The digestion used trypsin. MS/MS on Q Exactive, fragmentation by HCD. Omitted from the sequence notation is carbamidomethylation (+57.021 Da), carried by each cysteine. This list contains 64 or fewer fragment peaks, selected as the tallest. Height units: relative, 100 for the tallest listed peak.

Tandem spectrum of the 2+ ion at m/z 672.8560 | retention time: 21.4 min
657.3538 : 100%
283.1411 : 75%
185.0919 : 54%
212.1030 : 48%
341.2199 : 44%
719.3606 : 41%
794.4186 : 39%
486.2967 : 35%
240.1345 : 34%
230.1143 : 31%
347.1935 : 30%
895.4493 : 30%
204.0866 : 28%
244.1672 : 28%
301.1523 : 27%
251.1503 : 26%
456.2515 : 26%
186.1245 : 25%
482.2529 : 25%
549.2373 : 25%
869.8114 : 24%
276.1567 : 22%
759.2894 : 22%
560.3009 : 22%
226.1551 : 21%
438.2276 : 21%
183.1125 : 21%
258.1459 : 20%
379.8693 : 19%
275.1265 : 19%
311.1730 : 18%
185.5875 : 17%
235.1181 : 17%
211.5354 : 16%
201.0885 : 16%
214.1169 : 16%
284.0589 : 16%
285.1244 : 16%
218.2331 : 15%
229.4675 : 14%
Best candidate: GATAIHHPNVAEK
Probability: 0.99
Modifications: none; Calculated monoisotopic mass: 1343.6946 Da; Error: +2.1 ppm; Intensity explained: 38%; Protein's organism: Lysobacter enzymogenes; Order not fixed by the main ion series: G1-T3, I5-H6, N9-V10, E12-K13
Peak identities:
212.1030 b3-H2O
230.1143 b3
258.1459 y2-H2O
276.1567 y2
283.1411 b4-H2O
301.1523 b4
311.1730 int(PNV)
347.1935 y3
560.3009 y5
657.3538 y6
794.4186 y7